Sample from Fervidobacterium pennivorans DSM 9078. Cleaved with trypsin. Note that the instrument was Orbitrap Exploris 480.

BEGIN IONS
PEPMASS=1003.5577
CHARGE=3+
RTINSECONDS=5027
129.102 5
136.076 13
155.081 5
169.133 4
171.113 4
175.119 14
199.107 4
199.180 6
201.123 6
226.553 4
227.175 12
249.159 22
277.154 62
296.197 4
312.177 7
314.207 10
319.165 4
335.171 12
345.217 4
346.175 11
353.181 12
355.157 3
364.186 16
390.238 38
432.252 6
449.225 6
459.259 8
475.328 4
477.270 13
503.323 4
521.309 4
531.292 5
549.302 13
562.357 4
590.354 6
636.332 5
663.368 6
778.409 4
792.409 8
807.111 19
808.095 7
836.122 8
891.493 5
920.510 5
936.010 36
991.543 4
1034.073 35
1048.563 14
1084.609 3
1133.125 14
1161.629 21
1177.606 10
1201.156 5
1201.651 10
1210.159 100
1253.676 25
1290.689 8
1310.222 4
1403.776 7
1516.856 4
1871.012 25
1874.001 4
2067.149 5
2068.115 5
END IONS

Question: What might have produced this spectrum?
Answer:
1. YLLLSPGPTPVPQEILLEGAKETIHHR 0.99

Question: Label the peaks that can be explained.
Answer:
  136.076 imm. Y
  155.081 int PG
  171.113 int PT-CO
  175.119 y1
  199.107 int PT
  199.180 int LL-CO
  201.123 int LS
  227.175 int LL
  249.159 a2
  277.154 b2
  296.197 int LLS-H2O
  312.177 y2
  314.207 int LLS
  353.181 int PGPT
  390.238 b3
  475.328 a4
  503.323 b4
  549.302 int PGPTPV
  562.357 a5
  590.354 b5
  663.368 y5
  792.409 y6
  920.510 y7
  936.010 y16^2+
  991.543 y8
  1034.073 y18^2+
  1048.563 y9
  1133.125 y20^2+
  1161.629 y21^2+
  1177.606 y10
  1201.156 y22-H2O^2+
  1201.651 y22-NH3^2+
  1210.159 y22^2+
  1253.676 y23^2+
  1290.689 y11
  1310.222 y24^2+
  1403.776 y12
  1516.856 y13
  1871.012 y16
  2067.149 y18

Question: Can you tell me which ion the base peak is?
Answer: The ion y22^2+ accounts for m/z 1210.159: the last 22 residues (PGPTPVPQEILLEGAKETIHHR), charge 2+.

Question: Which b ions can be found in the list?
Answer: b2, b3, b4 and b5.